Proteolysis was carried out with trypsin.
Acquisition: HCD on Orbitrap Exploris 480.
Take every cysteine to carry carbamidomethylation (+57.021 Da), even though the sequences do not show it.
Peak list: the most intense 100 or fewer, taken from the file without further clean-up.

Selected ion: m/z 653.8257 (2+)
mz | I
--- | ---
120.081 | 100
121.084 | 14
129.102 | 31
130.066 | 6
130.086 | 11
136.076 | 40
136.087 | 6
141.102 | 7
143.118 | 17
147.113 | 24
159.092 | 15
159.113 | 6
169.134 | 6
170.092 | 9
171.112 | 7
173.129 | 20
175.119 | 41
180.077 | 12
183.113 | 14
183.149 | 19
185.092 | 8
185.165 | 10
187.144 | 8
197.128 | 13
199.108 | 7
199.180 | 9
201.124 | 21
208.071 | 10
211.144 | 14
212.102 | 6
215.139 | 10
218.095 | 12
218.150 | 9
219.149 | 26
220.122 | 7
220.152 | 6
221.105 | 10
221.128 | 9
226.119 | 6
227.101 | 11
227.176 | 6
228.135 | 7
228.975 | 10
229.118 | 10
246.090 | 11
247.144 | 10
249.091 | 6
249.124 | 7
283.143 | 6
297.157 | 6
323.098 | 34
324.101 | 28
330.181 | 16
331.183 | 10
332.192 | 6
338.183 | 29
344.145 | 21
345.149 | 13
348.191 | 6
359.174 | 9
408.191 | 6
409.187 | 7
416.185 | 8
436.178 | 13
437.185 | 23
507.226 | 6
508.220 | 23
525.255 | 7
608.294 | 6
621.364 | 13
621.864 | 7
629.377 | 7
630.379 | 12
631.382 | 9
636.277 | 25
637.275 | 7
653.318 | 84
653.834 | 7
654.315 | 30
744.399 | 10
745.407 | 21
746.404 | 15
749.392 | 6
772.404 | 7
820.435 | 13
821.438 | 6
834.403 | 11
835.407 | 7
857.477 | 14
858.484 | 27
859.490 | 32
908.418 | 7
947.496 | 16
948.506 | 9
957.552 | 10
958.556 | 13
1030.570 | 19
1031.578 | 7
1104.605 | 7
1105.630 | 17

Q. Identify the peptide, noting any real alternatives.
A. M(ox)EPIAEIAFNR (confident)

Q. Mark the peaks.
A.
ion	m/z
F immonium	120.081
F immonium iso1	121.084
y1	175.119
a2	249.091
y6	749.392
y7	820.435
y7 iso1	821.438
y9	1030.570
y9 iso1	1031.578

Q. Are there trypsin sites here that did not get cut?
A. The peptide contains none.

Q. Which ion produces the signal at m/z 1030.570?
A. The peak at m/z 1030.570 is assigned to y9, which represents the last 9 residues (PIAEIAFNR), charge 1+.